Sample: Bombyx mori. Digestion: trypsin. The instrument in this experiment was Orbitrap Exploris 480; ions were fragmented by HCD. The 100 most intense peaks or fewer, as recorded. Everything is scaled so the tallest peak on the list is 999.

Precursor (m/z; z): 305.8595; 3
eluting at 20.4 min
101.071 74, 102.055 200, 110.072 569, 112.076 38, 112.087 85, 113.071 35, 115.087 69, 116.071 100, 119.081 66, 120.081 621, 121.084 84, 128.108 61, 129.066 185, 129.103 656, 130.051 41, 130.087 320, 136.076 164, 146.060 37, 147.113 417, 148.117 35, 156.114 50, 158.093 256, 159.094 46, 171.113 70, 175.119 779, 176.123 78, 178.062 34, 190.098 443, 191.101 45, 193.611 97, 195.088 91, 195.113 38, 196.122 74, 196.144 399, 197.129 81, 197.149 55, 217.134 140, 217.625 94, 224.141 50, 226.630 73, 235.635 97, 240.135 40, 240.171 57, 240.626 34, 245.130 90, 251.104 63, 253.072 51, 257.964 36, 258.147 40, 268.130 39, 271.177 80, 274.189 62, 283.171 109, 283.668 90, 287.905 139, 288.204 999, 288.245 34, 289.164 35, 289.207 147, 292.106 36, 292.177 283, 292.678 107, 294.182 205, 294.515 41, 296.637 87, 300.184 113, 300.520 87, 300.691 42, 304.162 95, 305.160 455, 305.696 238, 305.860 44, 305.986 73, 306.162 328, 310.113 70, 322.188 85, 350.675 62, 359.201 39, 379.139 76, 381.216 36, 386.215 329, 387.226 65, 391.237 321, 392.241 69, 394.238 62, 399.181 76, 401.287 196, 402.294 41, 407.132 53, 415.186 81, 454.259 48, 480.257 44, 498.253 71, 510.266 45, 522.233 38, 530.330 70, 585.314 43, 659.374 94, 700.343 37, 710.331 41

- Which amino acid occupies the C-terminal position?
  Arginine, written R.

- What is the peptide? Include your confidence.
  KKEEILR (99%)

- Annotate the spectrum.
  y2 288.204, y1 175.119, b2^2 129.103, y1-NH3 158.093, immonium E 102.055, y3 401.287, y2 13C 289.207, precursor-NH3^3 300.184, y5 659.374, precursor-NH3^3 13C 300.520, immonium R-NH3 112.087, y2-NH3 271.177, y1 13C 176.123, b4-NH3 498.253, y4 530.330, y6^2 394.238, b2-NH3 240.171, y1-NH3 13C 159.094, precursor^3 305.860, y3 13C 402.294, b4^2 258.147

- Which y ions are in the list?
  y1, y2, y3, y4, y5 and y6.

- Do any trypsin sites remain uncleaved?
  2: after K1 and K2.

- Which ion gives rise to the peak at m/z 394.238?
  m/z 394.238 is identified as y6^2, representing the last 6 residues (KEEILR), charge 2+.

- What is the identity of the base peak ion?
  The ion at m/z 288.204 is y2, corresponding to the last 2 residues (LR), charge 1+.